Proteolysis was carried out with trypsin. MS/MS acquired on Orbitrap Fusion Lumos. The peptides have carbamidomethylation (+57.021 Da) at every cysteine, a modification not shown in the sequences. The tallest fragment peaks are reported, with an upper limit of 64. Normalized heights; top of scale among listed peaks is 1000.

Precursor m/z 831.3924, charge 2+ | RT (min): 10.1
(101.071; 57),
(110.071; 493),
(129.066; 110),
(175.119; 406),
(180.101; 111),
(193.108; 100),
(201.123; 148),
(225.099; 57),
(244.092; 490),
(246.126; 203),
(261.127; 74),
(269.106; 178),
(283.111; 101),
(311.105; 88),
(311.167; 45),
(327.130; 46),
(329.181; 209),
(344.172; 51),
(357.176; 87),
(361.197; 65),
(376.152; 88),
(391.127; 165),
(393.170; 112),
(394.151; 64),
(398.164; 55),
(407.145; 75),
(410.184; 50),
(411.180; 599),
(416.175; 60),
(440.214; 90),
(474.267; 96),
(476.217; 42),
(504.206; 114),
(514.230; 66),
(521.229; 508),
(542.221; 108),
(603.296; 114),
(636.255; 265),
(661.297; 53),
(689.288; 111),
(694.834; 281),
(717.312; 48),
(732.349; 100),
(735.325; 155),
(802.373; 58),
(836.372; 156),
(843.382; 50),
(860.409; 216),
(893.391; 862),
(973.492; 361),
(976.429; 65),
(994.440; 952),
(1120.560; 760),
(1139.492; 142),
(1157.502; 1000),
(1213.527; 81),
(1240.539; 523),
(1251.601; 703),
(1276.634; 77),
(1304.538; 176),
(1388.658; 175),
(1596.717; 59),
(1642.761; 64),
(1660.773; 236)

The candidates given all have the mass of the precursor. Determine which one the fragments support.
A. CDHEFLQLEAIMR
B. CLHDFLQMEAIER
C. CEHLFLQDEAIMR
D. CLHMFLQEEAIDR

Answer D: CLHMFLQEEAIDR.

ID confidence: near certain, 99%
Fragment matches: {"175.119": "y1+", "474.267": "y4+", "732.349": "y6+", "860.409": "y7+", "973.492": "y8+", "1120.560": "y9+", "1251.601": "y10+", "1388.658": "y11+", "694.834": "y11++", "411.180": "b3+", "542.221": "b4+", "689.288": "b5+", "802.373": "b6+", "843.382": "y7-NH3+", "393.170": "b3-H2O+", "521.229": "b8-H2O++", "735.325": "b12-H2O++", "246.126": "a2+", "661.297": "a5+", "269.106": "internal HM", "416.175": "internal HMF", "101.071": "immonium Q", "110.071": "immonium H"}